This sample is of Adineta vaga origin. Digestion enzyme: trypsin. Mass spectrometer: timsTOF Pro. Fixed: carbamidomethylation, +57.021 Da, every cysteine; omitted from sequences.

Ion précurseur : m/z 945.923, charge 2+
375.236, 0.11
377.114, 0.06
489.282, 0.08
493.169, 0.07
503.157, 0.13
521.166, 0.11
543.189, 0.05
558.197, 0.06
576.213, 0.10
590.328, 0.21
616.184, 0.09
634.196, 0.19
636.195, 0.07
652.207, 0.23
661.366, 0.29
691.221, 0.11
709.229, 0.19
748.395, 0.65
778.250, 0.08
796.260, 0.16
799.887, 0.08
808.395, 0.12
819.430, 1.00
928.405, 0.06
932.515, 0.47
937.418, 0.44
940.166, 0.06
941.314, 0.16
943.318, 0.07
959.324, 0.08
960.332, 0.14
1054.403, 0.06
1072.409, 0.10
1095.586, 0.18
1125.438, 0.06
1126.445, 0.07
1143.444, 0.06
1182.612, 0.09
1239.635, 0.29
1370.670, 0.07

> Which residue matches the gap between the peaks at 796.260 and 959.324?
The interval measures 163.064 and matches tyrosine (Y), residue mass 163.063.

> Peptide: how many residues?
Residues: 18.

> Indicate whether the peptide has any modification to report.
No reportable modification.

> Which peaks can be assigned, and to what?
y3 (375.236) | b3 (377.114) | y4 (489.282) | a5 (493.169) | b5-18 (503.157) | b5 (521.166) | y5 (590.328) | b6-18 (634.196) | b6 (652.207) | y6 (661.366) | b7-18 (691.221) | b7 (709.229) | y7 (748.395) | b8-18 (778.250) | b8 (796.260) | y16-17^2 (799.887) | y16^2 (808.395) | y8 (819.430) | y9 (932.515) | precursor-17^2 (937.418) | b9-18 (941.314) | b9 (959.324) | b10-18 (1054.403) | b10 (1072.409) | y10 (1095.586) | b11-18 (1125.438) | b11-18 13C (1126.445) | b11 (1143.444) | y11 (1182.612) | y12 (1239.635) | y13 (1370.670)

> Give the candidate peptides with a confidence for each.
DCTGSMGSYIASATNSIR
Chance of being right: 0.99

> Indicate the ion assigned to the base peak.
The ion at m/z 819.430 is y8, corresponding to the last 8 residues (ASATNSIR), charge 1+.